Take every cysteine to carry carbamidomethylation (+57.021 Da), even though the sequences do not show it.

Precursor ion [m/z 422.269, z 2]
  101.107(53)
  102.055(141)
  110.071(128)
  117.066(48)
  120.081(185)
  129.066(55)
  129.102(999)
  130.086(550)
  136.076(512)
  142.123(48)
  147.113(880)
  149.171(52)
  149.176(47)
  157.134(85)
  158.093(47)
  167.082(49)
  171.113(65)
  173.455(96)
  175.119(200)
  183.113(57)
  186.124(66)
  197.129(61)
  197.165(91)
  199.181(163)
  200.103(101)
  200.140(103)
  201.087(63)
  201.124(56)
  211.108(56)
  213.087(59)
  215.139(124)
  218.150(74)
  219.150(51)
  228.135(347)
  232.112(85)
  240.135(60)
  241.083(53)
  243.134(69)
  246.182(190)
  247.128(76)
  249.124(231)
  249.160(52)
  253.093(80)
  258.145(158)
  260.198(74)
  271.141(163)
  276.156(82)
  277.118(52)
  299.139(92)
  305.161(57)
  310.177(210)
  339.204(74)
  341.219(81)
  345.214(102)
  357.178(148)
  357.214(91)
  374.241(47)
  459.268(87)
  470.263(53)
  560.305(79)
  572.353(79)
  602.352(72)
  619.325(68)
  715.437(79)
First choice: KLNLEVK - 70%; alternatively KLLDNLK - 10%; alternatively something else - 20%
More than one peptide fits the precursor and some of the fragments.
Neutral mass: 842.523 Da
Marked peaks (top candidate): 147.113 (y1) | 246.182 (y2) | 602.352 (y5) | 715.437 (y6) | 129.102 (y1-H2O) | 130.086 (y1-NH3) | 357.214 (y3-H2O) | 339.204 (b3-NH3) | 101.107 (a1) | 341.219 (internal-LNL) | 357.178 (internal-NLE) | 470.263 (internal-LNLE) | 102.055 (imm(E))

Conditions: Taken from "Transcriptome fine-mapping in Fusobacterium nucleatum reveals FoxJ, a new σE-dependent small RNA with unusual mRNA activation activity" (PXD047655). Sample: Fusobacterium nucleatum subsp. nucleatum ATCC 23726. Recorded for this sample: strain: ATCC 23726; material: cells; genome: NZ_CP028109.1. Digested with trypsin. Mass spectrometer: Orbitrap Fusion. Fragmentation method: HCD.